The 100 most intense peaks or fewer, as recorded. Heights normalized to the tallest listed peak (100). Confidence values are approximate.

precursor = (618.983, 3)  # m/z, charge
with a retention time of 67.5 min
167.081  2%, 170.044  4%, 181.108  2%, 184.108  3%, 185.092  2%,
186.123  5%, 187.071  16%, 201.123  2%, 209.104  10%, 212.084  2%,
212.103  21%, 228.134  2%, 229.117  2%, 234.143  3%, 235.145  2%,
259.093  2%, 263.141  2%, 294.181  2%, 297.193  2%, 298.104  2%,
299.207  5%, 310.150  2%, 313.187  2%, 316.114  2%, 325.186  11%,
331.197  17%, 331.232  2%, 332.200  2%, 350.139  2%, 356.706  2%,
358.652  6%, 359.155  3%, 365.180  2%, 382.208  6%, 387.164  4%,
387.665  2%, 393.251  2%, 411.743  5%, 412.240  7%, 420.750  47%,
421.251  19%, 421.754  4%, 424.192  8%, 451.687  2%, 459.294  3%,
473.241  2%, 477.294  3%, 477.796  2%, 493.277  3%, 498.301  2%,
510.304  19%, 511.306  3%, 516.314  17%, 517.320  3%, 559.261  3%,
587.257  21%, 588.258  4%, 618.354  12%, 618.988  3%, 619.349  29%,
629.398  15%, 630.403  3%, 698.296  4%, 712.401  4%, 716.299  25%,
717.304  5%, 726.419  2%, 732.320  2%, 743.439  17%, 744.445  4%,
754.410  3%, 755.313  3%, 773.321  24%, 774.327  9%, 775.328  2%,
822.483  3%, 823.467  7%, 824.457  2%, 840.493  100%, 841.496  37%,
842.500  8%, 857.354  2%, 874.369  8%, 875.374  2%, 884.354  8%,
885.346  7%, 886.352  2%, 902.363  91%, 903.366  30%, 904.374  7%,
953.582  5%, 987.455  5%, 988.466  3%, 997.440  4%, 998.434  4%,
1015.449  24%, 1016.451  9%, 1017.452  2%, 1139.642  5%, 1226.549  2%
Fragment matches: y(2)+ +SK (234.143), y(3)+ +P (331.197), y(4)+ +K (459.294), y(5)+ +G (516.314), y(6)+ +L (629.398), y(7)+ +N (743.439), y(8)+ +P (840.493), y(8)++ (420.750), y(9)+ +I (953.582), y(9)++ (477.294), y(11)+ +GE (1139.642), b(2)+ +HA (209.104), b(3)+ +T (310.150), b(4)+ +N (424.192), b(5)+ +Y (587.257), b(6)+ +E (716.299), b(6)++ (358.652), b(7)+ +G (773.321), b(7)++ (387.164), b(8)+ +E (902.363), b(8)++ (451.687), b(9)+ +I (1015.449), b(11)+ +PN (1226.549), y(3)-H2O+ (313.187), y(5)-H2O+ (498.301), y(7)-NH3+ (726.419), y(8)-H2O+ (822.483), y(8)-NH3+ (823.467), y(8)-H2O++ (411.743), y(8)-NH3++ (412.240), b(6)-H2O+ (698.296), b(6)-NH3++ (350.139), b(7)-H2O+ (755.313), b(8)-H2O+ (884.354), b(8)-NH3+ (885.346), b(9)-H2O+ (997.440), a(2)+ (181.108), a(5)+ (559.261), a(8)+ (874.369), a(9)+ (987.455), internal PS-H2O (167.081), internal PN-CO (184.108), internal PS (185.092), internal GK (186.123), internal EG (187.071), internal PN (212.103), internal NL (228.134), internal EGE-H2O (298.104), internal LGK (299.207), internal EGE (316.114), internal IPN (325.186), internal PNLG (382.208), internal PNLGK (510.304), y(3)+ 13C (332.200), b(6)++ 13C (359.155), b(7)++ 13C (387.665), y(8)++ 13C (421.251), y(8)++ 13C2 (421.754), y(9)++ 13C (477.796), internal PNLGK 13C (511.306), y(5)+ 13C (517.320), b(5)+ 13C (588.258), y(6)+ 13C (630.403), b(6)+ 13C (717.304), y(7)+ 13C (744.445), b(7)+ 13C (774.327), b(7)+ 13C2 (775.328), y(8)+ 13C (841.496), y(8)+ 13C2 (842.500), a(8)+ 13C (875.374), b(8)-NH3+ 13C (886.352), b(8)+ 13C (903.366), b(8)+ 13C2 (904.374), a(9)+ 13C (988.466), b(9)+ 13C (1016.451), b(9)+ 13C2 (1017.452)
Shortlist: {"HATNYEGEIPNLGKPSK": "confident"}
Mods: none
Calculated monoisotopic mass: 1853.9272 Da
Source protein: Uncharacterized protein (aq_966, O67096)
Residues: 78-94
Protein's organism: Aquifex aeolicus
Precursor neutral mass: 1853.927 Da
Residues the ladder does not order: H1-A2, S16-K17

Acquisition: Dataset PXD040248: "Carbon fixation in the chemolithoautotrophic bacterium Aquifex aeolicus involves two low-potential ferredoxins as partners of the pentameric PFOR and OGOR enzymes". Species: Aquifex aeolicus. Recorded for this sample: strain: VF5; material: cells; medium: SME mineral medium with thiosulfate under H2/CO2; time: late exponential phase; extract: total protein extract (5% SDS), S-Trap digestion. The proteins underwent trypsin digestion. Spectra from Q Exactive, fragmentation method HCD.